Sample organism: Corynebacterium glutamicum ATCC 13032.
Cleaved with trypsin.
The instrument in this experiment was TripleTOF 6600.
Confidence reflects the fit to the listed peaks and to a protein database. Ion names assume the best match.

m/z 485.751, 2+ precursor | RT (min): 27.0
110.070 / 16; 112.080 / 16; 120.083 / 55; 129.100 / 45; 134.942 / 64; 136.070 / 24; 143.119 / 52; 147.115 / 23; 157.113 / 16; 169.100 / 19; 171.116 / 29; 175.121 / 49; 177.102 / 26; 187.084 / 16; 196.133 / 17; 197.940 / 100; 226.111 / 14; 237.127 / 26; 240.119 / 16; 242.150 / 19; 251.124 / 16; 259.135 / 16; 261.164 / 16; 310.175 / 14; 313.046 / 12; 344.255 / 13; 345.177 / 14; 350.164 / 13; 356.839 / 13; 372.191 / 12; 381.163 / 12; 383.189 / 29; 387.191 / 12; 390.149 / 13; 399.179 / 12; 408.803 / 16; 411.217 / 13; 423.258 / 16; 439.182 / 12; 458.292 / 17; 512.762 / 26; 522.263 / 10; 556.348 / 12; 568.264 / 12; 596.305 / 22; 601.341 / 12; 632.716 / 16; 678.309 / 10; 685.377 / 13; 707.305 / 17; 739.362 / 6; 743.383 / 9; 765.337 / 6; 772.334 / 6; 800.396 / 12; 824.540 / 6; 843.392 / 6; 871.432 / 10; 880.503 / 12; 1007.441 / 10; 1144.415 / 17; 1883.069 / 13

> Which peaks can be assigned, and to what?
{"147.115": "y1 +K", "310.175": "y2 +Y", "411.217": "y3 +T", "596.305": "y5 +GQ", "743.383": "y6 +F", "372.191": "y6^2", "800.396": "y7 +G", "871.432": "y8 +A", "171.116": "b2 +VA", "522.263": "y4-NH3", "143.119": "a2", "120.083": "imm(F)"}

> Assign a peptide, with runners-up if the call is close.
VAGFGQTYK, probability 99%

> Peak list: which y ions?
y1, y2, y3, y5, y6, y7 and y8.

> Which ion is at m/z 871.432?
Ion: y8. m/z: 871.432. Corresponds to the last 8 residues (AGFGQTYK), charge 1+.

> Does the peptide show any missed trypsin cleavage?
No missed sites.

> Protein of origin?
Hypothetical membrane protein (Cgl2724, Q8NM56), residues 159 to 167.